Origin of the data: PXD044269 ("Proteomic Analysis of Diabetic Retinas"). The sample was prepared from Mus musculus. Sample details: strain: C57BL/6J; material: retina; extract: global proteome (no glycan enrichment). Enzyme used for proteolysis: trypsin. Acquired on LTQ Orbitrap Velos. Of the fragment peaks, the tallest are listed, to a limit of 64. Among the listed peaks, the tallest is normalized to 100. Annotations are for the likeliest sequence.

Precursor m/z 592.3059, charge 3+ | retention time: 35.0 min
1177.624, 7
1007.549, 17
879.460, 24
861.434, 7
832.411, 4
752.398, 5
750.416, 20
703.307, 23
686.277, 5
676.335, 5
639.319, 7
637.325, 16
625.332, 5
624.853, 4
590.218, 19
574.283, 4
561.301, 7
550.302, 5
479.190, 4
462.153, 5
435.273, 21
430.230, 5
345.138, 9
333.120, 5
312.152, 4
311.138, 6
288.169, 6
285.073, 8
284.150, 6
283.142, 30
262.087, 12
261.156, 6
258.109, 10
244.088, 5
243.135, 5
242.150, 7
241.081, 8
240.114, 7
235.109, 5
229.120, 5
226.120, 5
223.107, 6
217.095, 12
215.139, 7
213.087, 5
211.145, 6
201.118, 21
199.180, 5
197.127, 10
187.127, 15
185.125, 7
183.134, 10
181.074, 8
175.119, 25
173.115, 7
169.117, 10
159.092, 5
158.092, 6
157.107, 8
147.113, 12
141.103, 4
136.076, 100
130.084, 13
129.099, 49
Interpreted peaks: 175.119: y(1)+ +R | 435.273: y(3)+ +FL | 550.302: y(4)+ +D | 637.325: y(5)+ +S | 750.416: y(6)+ +L | 879.460: y(7)+ +E | 1007.549: y(8)+ +K | 624.853: y(11)++ +AGL | 311.138: b(2)+ +YF | 157.107: y(1)-H2O+ | 158.092: y(1)-NH3+ | 861.434: y(7)-H2O+ | 283.142: a(2)+ | 242.150: int(AGL) | 345.138: int(TDAG) | 136.076: immonium Y
Candidate: YFTDAGLKELSDFLR
Conf.: very strong, 99%
Modified residues: none | Formula: C82H123N19O25 | Calculated mass: 1773.8938 Da | Mass error: +1.2 ppm | Share of listed intensity explained: 42% | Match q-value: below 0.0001 | Protein's organism: Mus musculus | Precursor neutral mass: 1773.896 Da | Stretches of unproven order: Y1-F2, T3-D4, A5-L7, F13-L14